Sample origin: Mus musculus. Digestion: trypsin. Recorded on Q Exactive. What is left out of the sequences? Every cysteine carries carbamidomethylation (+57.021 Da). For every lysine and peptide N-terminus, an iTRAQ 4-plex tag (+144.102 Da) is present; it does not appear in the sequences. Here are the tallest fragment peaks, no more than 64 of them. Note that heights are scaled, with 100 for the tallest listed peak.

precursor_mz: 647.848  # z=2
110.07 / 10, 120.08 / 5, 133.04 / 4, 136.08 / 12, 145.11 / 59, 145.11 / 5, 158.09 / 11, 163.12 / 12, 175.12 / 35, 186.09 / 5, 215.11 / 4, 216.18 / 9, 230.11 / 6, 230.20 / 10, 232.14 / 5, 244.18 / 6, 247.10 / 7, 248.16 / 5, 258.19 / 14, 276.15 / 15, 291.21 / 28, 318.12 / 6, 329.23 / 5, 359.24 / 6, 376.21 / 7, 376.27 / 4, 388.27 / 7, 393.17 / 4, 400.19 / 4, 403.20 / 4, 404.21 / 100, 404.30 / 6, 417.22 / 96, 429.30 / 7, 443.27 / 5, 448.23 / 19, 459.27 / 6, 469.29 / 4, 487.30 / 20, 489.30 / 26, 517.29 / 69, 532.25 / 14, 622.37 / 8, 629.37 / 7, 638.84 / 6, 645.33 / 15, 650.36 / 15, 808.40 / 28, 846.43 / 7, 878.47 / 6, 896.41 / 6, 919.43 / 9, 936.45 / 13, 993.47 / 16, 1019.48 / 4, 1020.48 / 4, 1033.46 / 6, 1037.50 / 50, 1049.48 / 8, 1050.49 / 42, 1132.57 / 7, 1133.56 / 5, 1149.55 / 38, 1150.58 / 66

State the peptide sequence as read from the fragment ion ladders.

The neutral mass calculated from the precursor m/z 647.848 and charge 2+ is 1293.681 Da.

In the y series, reading runs from the C-terminus and begins at water plus a proton (19.018):
y1 175.12: +156.10 = R
y2 232.14: +57.02 = G
y4 417.22: +185.08 = a gap consistent with A + N, or G + Q
y5 532.25: +115.03 = D
y6 645.33: +113.08 = L/I
y7 808.40: +163.07 = Y
y8 936.45: +128.05 = Q
y9 1037.50: +101.05 = T
Final y -> MH+: 257.19 = L/I with the terminal +144.10

From a start of one proton (1.007), the b ions read from the N-terminal end:
b1 258.19: +257.18 = L/I with the terminal +144.10
b2 359.24: +101.05 = T
b3 487.30: +128.06 = Q
b4 650.36: +163.06 = Y
b6 878.47: +228.11 = a gap consistent with D + L/I, or E + V, or M + P

Sequence with mass gaps: LTQYLD[185.08 Da]GR. L is written for L/I.

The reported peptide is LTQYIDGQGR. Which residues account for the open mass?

185.08 Da is GQ, whose residues add up to 185.080.
Peptide mass: 1293.680 Da (calculated).

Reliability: 99%
Assigned peaks: {"417.22": "y4", "145.11": "whole tag", "1037.50": "y9", "175.12": "y1", "808.40": "y7", "487.30": "b3", "645.33": "y6", "650.36": "b4", "258.19": "b1", "532.25": "y5", "936.45": "y8", "136.08": "imm Y", "158.09": "y1-17", "230.20": "a1", "919.43": "y8-17", "622.37": "a4", "359.24": "b2", "878.47": "b6", "638.84": "p-18^2", "232.14": "y2", "469.29": "b3-18", "393.17": "TQY internal", "400.19": "y4-17", "215.11": "y2-17", "1020.48": "y9-17", "1019.48": "y9-18"}